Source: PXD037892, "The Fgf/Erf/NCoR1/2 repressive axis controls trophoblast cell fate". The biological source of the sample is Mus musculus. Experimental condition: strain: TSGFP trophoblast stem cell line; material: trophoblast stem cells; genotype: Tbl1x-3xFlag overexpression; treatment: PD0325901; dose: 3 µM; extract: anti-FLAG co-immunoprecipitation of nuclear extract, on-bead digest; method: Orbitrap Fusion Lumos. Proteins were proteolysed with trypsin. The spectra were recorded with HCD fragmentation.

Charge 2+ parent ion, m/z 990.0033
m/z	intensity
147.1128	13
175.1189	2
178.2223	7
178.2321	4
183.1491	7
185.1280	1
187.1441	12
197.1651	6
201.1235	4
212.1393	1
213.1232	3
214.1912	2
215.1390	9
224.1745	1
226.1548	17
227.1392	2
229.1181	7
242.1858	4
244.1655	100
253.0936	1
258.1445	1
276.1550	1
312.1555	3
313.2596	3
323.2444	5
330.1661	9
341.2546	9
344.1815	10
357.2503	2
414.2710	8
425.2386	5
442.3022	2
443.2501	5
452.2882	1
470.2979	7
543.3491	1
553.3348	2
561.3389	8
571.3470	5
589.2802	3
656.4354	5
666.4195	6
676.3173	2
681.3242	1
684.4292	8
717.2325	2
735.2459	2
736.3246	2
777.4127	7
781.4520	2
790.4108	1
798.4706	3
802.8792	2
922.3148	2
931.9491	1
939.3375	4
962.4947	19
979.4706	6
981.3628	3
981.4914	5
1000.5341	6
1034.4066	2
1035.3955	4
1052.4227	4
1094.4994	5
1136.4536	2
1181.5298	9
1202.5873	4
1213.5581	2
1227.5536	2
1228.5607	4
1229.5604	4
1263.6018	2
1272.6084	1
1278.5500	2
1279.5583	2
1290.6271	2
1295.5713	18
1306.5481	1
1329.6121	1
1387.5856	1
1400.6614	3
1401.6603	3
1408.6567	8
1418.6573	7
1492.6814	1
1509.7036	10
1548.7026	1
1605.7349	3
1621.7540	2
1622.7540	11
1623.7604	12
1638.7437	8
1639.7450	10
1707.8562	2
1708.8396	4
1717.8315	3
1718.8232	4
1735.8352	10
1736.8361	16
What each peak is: 147.11 (y1 +K); 244.17 (y2 +P); 357.25 (y3 +I); 414.27 (y4 +G); 561.34 (y5 +F); 777.41 (y7 +SE); 979.47 (y9 +SD); 1094.50 (y10 +D); 1181.53 (y11 +S); 1295.57 (y12 +N); 1408.66 (y13 +I); 1509.70 (y14 +T); 1638.74 (y15 +E); 242.19 (b2 +KI); 341.25 (b3 +V); 470.30 (b4 +E); 571.35 (b5 +T); 684.43 (b6 +I); 798.47 (b7 +N); 1000.53 (b9 +SD); 1202.59 (b11 +SD); 1418.66 (b13 +SE); 1622.75 (b15 +FG); 1735.84 (b16 +I); 226.15 (y2-H2O); 227.14 (y2-NH3); 1278.55 (y12-NH3); 1492.68 (y14-NH3); 224.17 (b2-H2O); 323.24 (b3-H2O); 452.29 (b4-H2O); 553.33 (b5-H2O); 666.42 (b6-H2O); 781.45 (b7-NH3); 1400.66 (b13-H2O); 1548.70 (b14-NH3); 1605.73 (b15-NH3); 802.88 (b15-H2O^2); 1717.83 (b16-H2O); 1718.82 (b16-NH3); 214.19 (a2); 313.26 (a3); 442.30 (a4); 543.35 (a5); 656.44 (a6); 981.49 (precursor-NH3^2); 201.12 (VE-CO internal); 229.12 (VE internal); 312.16 (VET-H2O internal); 330.17 (VET internal); 1279.56 (y12-NH3 13C); 1401.66 (b13-H2O 13C); 1623.76 (b15 13C); 1639.75 (y15 13C); 1736.84 (b16 13C)
First choice: KIVETINSDSDSEFGIPK, probability 99%
Modified residues: none
Error: +1.3 ppm
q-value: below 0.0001
Protein's organism: Mus musculus
Likely interfering peptide: TLEVVSPSQSVTGSAGHTPYYQSPTDEK/3 at m/z 989.14, with 215.14 (b2); 276.16 (y2); 344.18 (b3); 443.25 (b4); 589.28 (y5); 676.32 (y6); 1227.55 (y10)